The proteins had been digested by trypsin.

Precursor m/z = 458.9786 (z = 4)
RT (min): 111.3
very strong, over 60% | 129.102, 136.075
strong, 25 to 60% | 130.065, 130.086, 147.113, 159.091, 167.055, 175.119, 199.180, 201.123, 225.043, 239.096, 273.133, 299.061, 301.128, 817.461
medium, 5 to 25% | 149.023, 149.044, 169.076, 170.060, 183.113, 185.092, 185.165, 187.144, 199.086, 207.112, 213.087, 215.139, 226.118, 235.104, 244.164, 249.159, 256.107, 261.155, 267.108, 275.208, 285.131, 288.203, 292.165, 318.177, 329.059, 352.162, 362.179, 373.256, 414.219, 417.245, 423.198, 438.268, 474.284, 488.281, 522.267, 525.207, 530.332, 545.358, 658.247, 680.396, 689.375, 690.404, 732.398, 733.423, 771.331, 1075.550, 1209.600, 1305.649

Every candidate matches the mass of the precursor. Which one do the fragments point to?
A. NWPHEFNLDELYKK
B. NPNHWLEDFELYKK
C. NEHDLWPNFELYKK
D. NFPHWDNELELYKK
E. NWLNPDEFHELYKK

Select E (NWLNPDEFHELYKK). Ion matches (b and y): 5 for A, 4 for B, 4 for C, 4 for D and 8 for E.

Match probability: 99%
Interpreted peaks: y1-H2O+ 129.10; y1-NH3+ 130.09; immonium Y 136.08; y1+ 147.11; immonium W 159.09; a2+ 273.13; y2+ 275.21; b2+ 301.13; b3+ 414.22; y3+ 438.27; y5+ 680.40; b12-NH3++ 771.33; y6+ 817.46; y8-H2O+ 1075.55; y10+ 1305.65